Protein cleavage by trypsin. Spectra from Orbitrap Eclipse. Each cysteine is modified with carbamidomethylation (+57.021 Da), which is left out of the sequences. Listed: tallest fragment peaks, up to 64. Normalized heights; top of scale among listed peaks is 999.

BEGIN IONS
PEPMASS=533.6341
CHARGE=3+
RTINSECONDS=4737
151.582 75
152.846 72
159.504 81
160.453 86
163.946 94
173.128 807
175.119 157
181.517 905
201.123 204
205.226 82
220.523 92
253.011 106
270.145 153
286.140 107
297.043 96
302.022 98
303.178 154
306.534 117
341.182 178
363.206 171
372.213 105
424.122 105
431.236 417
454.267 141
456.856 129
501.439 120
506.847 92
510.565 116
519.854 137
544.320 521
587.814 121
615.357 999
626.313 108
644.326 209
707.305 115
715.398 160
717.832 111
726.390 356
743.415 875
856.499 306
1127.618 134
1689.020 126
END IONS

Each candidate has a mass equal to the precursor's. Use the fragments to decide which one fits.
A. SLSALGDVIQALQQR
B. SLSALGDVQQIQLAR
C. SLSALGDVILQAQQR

A - SLSALGDVIQALQQR. The b and y ion matches total 11 for A, 5 for B and 9 for C.

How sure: 0.99
Explained peaks: 173.128 a2+ | 175.119 y1+ | 201.123 b2+ | 270.145 b3-H2O+ | 286.140 LGD internal | 303.178 y2+ | 341.182 b4-H2O+ | 372.213 y6++ | 431.236 y3+ | 454.267 b5-H2O+ | 544.320 y4+ | 615.357 y5+ | 626.313 b7-H2O+ | 644.326 b7+ | 726.390 y6-NH3+ | 743.415 y6+ | 856.499 y7+ | 1127.618 y10+